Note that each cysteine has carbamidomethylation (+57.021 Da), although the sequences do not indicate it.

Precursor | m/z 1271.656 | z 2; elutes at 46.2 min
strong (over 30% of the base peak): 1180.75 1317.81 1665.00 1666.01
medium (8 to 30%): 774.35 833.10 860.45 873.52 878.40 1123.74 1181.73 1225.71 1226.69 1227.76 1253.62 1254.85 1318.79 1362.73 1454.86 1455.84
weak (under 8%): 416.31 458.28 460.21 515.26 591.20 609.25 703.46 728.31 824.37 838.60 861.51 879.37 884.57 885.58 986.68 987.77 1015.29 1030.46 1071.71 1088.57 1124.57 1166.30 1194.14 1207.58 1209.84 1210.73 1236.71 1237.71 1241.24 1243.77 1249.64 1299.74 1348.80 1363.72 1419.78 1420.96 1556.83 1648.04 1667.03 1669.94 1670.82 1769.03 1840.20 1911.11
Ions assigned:
416.31: y4
703.46: y7 +ASE
774.35: y8 +A
873.52: y9 +V
986.68: y10 +L
1123.74: y11 +H
1180.75: y12 +G
1317.81: y13 +H
1454.86: y14 +H
1665.00: y16 +PI
833.10: y16++
458.28: b5
515.26: b6 +G
878.40: b9 +TFD
1088.57: b11 +PI
1225.71: b12 +H
1362.73: b13 +H
1419.78: b14 +G
1556.83: b15 +H
1669.94: b16 +L
1769.03: b17 +V
1911.11: b19 +AA
1299.74: y13-H2O
1648.04: y16-NH3
860.45: b9-H2O
879.37: b9 iso1
987.77: y10 iso1
1124.57: y11 iso1
1181.73: y12 iso1
1226.69: b12 iso1
1318.79: y13 iso1
1363.72: b13 iso1
1420.96: b14 iso1
1455.84: y14 iso1
1666.01: y16 iso1
1670.82: b16 iso1
Candidate peptides: {"LGVMGGTFDPIHHGHLVAASEVAAR": 0.99}
Bonds covered: 13 of 24
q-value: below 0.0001
Organism: Cutibacterium granulosum
Measured neutral mass: 2541.297 Da
Order taken from the database: L1-G5, T7-D9, P10-I11, S20-E21, V22-R25

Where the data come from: The sample material stems from Cutibacterium granulosum DSM 20700. Digested with trypsin. The fragmentation method was CID, and the measurements were made on Orbitrap Fusion Lumos. Fragments were measured at unit resolution, so match them within 0.5 m/z.